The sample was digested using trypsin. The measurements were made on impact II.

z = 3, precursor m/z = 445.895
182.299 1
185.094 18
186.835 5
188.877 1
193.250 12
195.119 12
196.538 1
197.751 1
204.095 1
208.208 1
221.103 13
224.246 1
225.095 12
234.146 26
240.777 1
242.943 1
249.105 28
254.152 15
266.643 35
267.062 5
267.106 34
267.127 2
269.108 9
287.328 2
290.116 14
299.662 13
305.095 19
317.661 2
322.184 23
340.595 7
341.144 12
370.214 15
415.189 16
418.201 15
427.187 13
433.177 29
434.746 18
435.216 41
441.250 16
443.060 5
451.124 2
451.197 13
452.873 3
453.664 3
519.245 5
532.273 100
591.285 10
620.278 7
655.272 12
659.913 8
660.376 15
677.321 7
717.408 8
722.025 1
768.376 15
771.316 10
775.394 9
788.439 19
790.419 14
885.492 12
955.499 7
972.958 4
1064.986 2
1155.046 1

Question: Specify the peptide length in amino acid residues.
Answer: 13 amino acid residues.

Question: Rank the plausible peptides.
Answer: (ac)-SHPSPAGKPSNSK, probability 90%

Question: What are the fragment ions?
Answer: 185.094 [int(PS)]; 234.146 [y2+]; 249.105 [b2-H2O+]; 266.643 [y5++]; 267.106 [b2+]; 370.214 [int(GKPS)]; 418.201 [y4-NH3+]; 433.177 [b4-H2O+]; 435.216 [y4+]; 451.197 [b4+]; 532.273 [y5+]; 660.376 [y6+]; 717.408 [y7+]; 788.439 [y8+]; 885.492 [y9+]; 955.499 [y10-NH3+]

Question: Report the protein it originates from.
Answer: Peptidyl-prolyl cis-trans isomerase D (Ppid, Q6DGG0), residues 2 to 14 (shared; other genes: 2).

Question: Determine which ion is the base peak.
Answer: m/z 532.273, ion y5+, the last 5 residues (PSNSK), charge 1+.